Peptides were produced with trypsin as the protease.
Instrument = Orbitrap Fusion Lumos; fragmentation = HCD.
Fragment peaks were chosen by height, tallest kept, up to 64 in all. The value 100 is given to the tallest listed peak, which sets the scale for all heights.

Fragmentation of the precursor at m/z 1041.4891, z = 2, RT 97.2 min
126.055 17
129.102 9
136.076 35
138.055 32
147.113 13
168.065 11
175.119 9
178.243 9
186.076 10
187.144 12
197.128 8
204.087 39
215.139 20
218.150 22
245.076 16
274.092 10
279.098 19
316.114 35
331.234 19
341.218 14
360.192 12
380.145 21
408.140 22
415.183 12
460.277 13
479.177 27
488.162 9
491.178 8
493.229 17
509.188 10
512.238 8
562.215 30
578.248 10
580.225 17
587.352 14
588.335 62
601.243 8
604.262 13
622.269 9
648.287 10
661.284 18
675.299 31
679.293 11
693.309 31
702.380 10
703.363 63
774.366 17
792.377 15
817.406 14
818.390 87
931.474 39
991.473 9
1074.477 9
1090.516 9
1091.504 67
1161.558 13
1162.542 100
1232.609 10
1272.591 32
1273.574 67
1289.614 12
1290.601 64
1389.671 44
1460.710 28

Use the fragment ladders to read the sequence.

The neutral mass is 2080.964 Da for the 2+ precursor at m/z 1041.4891.

y series, C-terminal end first, starting from the mass of water plus a proton (19.018):
y1 147.113: +128.095 = K
y2 218.150: +71.037 = A
y3 331.234: +113.084 = L/I
y4 460.277: +129.043 = maybe E
y ion 588.335: +128.058 = a mass that would fit Q, or A + G
y ion 703.363: +115.028 = D
y ion 818.390: +115.027 = maybe D
y ion 931.474: +113.084 = L/I
y ion 1091.504: +160.030 = C(+57.02)
y ion 1162.542: +71.038 = A
y ion 1290.601: +128.059 = Q
y ion 1389.671: +99.070 = V
y ion 1460.710: +71.039 = A
Final y -> MH+: 621.26 = an unresolved gap

Here is the b series, read from the N-terminus and starting from a proton (1.007):
b2 215.139: +214.132 = a mass that would fit L/I + T
b4 493.229: +278.090 = a mass that would fit D + Y, or F + M, or M + M(+15.99)
b5 622.269: +129.040 = E
b6 693.309: +71.040 = A
b7 792.377: +99.068 = V
b9 991.473: +199.096 = a mass that would fit A + Q

Putting the steps together: [214.132 Da][278.090 Da]EAVQAC(+57.02)L[115.027 Da]D[128.058 Da][129.043 Da]LAK. This is not a full sequence. Read L as L or I.

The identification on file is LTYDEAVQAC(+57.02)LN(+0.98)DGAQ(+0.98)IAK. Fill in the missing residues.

LT weighs 214.132, for the gap of 214.132.
YD weighs 278.090, for the gap of 278.090.
N(+0.98) weighs 115.027, for the gap of 115.027.
GA weighs 128.059, for the gap of 128.058.
Q(+0.98) weighs 129.043, for the gap of 129.043.
The peptide's calculated mass is 2080.962 Da.

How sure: 98%
Assignments: 129.102 y1-H2O | 136.076 Imm-Y | 147.113 y1 | 187.144 a2 | 197.128 b2-H2O | 215.139 b2 | 218.150 y2 | 245.076 internal DE | 279.098 internal YD | 316.114 internal DEA | 331.234 y3 | 360.192 b3-H2O | 380.145 internal TYD | 408.140 internal YDE | 415.183 internal DEAV | 460.277 y4 | 479.177 internal YDEA | 493.229 b4 | 509.188 internal TYDE | 588.335 y6 | 604.262 b5-H2O | 622.269 b5 | 675.299 b6-H2O | 693.309 b6 | 703.363 y7 | 774.366 b7-H2O | 792.377 b7 | 818.390 y8 | 931.474 y9 | 991.473 b9 | 1074.477 y10-NH3 | 1091.504 y10 | 1162.542 y11 | 1272.591 y12-H2O | 1273.574 y12-NH3 | 1290.601 y12 | 1389.671 y13 | 1460.710 y14